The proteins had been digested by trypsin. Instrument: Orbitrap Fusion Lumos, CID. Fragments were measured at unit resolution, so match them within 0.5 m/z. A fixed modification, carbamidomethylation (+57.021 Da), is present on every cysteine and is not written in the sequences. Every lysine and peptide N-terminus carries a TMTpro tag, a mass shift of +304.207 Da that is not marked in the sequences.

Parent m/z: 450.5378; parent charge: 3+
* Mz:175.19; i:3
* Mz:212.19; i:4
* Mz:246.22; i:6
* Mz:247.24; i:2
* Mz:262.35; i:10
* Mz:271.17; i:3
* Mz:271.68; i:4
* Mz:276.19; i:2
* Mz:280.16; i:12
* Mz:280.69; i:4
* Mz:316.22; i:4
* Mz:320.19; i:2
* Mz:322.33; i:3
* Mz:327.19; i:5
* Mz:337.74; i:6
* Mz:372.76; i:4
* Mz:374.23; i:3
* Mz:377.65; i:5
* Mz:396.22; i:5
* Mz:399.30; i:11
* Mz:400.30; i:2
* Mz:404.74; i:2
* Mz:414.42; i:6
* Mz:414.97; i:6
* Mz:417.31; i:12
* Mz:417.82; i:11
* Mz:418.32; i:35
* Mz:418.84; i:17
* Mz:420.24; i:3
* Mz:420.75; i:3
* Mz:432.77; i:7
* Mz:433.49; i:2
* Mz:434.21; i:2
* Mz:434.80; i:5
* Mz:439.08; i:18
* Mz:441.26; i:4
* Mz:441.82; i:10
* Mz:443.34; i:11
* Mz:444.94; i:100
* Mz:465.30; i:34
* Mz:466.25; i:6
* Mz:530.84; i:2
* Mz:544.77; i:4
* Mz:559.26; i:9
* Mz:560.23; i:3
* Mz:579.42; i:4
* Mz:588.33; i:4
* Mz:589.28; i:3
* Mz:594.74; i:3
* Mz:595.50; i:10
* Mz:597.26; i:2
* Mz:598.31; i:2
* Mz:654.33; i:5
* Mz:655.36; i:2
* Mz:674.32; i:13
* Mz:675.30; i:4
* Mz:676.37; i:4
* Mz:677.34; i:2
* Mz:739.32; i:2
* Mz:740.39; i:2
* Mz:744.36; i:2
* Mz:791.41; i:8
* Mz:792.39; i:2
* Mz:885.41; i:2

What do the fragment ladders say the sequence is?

The precursor's neutral mass is 1348.592 Da, given m/z 450.5378 and charge 3+.

y ions, from the C-terminus, starting at water plus a proton (19.018):
y1 175.19: +156.17 = R
y2 262.35: +87.16 = S
y3 399.30: +136.95 = H
y4 559.26: +159.96 = C(+57.02)
y5 674.32: +115.06 = D
y7 885.41: +211.09 = a gap that may be N + P (this step gives no order)
From the last y ion to the intact peptide (MH+): 464.19 = C(+57.02) with the terminal +304.21

Starting from a proton (1.007), the b series reads from the N-terminus:
b1 465.30: +464.29 = C(+57.02) with the terminal +304.21
b3 676.37: +211.07 = a gap that may be N + P (this step gives no order)
b4 791.41: +115.04 = D

These singly charged ions give only part of the sequence: C[211.07]DCHSR.

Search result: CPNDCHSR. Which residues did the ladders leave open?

- PN: calculated 211.096, observed 211.07
Whole peptide: calculated 1348.594 Da, measured 1348.592.

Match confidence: very high
Marked peaks: y1+ 175.19, y2+ 262.35, y3+ 399.30, y4+ 559.26, y4++ 280.16, y5+ 674.32, y5++ 337.74, y7+ 885.41, y7++ 443.34, b1+ 465.30, b3+ 676.37, b4+ 791.41, b4++ 396.22, b6++ 544.77, b7++ 588.33, prec-H2O+++ 444.94, y3+ isotope 400.30, b1+ isotope 466.25, y4+ isotope 560.23, y5+ isotope 675.30, b3+ isotope 677.34, b4+ isotope 792.39